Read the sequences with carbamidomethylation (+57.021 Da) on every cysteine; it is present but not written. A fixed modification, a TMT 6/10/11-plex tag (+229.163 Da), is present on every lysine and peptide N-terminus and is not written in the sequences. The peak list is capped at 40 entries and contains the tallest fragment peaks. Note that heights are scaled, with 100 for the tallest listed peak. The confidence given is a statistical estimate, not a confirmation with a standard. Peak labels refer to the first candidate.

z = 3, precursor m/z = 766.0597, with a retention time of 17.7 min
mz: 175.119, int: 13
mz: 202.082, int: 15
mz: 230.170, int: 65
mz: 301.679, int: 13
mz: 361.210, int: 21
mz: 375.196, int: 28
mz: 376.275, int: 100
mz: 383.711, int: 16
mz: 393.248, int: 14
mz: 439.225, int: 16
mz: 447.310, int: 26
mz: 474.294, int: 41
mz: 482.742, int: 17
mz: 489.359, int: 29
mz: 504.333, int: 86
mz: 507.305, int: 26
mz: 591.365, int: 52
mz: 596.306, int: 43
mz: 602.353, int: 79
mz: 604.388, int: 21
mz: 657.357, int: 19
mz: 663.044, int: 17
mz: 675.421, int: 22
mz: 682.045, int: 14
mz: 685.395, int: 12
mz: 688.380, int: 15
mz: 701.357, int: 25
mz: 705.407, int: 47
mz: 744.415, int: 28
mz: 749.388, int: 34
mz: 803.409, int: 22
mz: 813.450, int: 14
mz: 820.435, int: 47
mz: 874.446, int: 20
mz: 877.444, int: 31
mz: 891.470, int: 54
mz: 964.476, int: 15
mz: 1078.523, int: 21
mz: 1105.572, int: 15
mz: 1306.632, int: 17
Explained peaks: {"376.275": "y1", "447.310": "y2", "504.333": "y3", "591.365": "y4", "705.407": "y5", "820.435": "y6", "891.470": "y7", "1105.572": "y9", "361.210": "b1", "474.294": "b2", "602.353": "b3", "749.388": "b4", "877.444": "b5", "964.476": "b6", "1078.523": "b7", "1306.632": "b9", "688.380": "y5-NH3", "803.409": "y6-NH3", "874.446": "y7-NH3", "701.357": "y12-H2O^2", "813.450": "b5-CH4SO", "202.082": "int(SN)", "230.170": "cleaved tag"}
Assignment: MIQM(ox)QSNLDVADNSGAK - 99%
Modifications: oxidation on M4
Chemical formula: C89[13C]8H164N24[15N]2O33S2
Monoisotopic mass: 2295.1605 Da
Mass error: -1.4 ppm
Backbone bonds with an ion: 16 of 16
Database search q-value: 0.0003
Source protein: Large ribosomal subunit protein uL14 (rplN, A0A222ETF0)
Protein positions: 1-17
Measured neutral mass: 2295.157 Da
Order not shown by the fragments: none

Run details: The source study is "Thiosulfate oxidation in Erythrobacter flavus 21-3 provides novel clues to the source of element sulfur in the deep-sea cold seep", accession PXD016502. This sample is of Qipengyuania flava origin. The proteins were cleaved with trypsin. MS instrument: Q Exactive Plus | fragmentation: HCD.